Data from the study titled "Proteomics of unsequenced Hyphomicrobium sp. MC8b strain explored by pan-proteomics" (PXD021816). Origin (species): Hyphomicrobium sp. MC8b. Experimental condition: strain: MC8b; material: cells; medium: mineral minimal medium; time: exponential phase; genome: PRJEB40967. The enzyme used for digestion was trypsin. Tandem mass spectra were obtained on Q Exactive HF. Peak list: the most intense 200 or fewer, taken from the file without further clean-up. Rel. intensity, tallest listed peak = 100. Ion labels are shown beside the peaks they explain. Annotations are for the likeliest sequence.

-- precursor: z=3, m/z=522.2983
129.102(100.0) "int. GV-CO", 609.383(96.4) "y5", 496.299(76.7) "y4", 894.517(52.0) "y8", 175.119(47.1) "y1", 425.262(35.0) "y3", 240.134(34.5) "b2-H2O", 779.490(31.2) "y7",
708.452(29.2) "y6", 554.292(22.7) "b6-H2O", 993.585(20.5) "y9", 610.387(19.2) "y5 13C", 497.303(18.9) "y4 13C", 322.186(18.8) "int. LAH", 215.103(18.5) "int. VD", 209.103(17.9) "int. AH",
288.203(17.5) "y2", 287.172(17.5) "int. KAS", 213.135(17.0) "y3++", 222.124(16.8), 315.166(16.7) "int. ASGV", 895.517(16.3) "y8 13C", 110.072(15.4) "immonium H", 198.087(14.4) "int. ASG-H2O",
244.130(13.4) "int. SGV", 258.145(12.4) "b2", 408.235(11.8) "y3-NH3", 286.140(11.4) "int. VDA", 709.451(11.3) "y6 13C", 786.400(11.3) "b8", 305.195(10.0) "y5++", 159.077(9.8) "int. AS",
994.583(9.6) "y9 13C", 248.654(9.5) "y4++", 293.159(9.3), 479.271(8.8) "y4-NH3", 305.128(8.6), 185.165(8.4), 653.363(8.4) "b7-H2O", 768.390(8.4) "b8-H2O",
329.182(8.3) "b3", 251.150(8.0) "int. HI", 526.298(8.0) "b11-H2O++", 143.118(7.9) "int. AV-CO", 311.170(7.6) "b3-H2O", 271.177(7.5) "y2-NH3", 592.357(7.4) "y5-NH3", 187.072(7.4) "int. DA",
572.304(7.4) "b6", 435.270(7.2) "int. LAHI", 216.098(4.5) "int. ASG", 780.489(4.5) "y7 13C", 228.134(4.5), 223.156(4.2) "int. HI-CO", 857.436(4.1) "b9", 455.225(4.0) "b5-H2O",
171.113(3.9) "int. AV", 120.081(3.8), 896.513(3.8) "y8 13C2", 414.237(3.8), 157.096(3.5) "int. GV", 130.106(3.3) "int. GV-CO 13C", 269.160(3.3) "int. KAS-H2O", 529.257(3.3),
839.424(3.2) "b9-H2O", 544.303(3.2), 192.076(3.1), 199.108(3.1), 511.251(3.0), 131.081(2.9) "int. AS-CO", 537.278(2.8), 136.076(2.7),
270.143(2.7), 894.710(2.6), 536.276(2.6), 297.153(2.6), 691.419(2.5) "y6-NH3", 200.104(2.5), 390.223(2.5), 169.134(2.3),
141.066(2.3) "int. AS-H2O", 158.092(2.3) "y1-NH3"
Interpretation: EKASGVVDAVLAHIR
Posterior probability: 0.99
Mods: none
Molecular formula: C68H117N21O21
Mass error: -0.1 ppm
Intensity explained: 92%
Cleavages seen: 11 of 14
Order not shown by the fragments: E1-K2, S4-V6